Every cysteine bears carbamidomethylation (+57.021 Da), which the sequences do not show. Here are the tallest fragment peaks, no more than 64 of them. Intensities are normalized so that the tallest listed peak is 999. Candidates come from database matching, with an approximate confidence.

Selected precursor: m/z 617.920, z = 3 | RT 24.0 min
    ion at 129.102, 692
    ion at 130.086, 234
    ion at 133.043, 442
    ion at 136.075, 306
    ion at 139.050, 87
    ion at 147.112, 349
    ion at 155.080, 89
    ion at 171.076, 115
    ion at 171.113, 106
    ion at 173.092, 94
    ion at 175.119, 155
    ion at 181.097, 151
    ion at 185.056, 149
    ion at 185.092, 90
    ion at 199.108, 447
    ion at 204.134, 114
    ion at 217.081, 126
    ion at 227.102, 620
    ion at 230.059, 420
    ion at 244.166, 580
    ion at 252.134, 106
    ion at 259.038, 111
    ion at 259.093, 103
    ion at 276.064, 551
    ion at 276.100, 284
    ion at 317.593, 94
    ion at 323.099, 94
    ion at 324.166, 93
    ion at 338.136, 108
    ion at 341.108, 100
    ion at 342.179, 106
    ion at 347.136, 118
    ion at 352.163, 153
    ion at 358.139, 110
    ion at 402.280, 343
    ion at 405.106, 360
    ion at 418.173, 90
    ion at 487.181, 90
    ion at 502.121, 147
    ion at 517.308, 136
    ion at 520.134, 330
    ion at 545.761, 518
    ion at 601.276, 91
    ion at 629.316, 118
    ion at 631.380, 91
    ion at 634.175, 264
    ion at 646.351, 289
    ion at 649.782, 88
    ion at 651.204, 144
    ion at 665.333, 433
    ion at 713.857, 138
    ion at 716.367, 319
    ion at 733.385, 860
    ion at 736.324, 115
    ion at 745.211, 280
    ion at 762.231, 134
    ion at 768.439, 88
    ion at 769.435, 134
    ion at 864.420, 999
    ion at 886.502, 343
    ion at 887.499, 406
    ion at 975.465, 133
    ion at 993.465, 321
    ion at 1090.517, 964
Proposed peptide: CDEDNQPEMSEDRVK (firm)
Mods: only the fixed ones; Elemental formula: C71H114N22O32S2; Monoisotopic mass: 1850.7411 Da; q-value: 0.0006; Protein: Flavodoxin-like domain-containing protein (PANT1444_LOCUS19329, A0A6T7TZC0); Residues: 177-191; Organism: Phaeocystis antarctica; Measured neutral mass: 1850.738 Da; Specificity: one end was not made by the enzyme; Stretches of unproven order: C1-D2, R13-V14
Fragment assignments: y1 (147.112), y3 (402.280), y4 (517.308), y5 (646.351), y6 (733.385), y7 (864.420), y8 (993.465), y9 (1090.517), y9^2+ (545.761), b2 (276.064), b3 (405.106), b4 (520.134), b5 (634.175), b6 (762.231), y1-18 (129.102), y1-17 (130.086), y10-17^2+ (601.276), b4-18 (502.121), b6-17 (745.211), a1 (133.043), internal-PE-28 (199.108), internal-SE (217.081), internal-PE (227.102)

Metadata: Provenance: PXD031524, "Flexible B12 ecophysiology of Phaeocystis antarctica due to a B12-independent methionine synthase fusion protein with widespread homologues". Origin (species): Phaeocystis antarctica. Tryptic digests of culture proteins; trap and C18 reverse-phase nano-LC (140 min gradient) on a Q Exactive Orbitrap, data-dependent top-10 MS2, label-free. The digestion used trypsin. The instrument used was Q Exactive.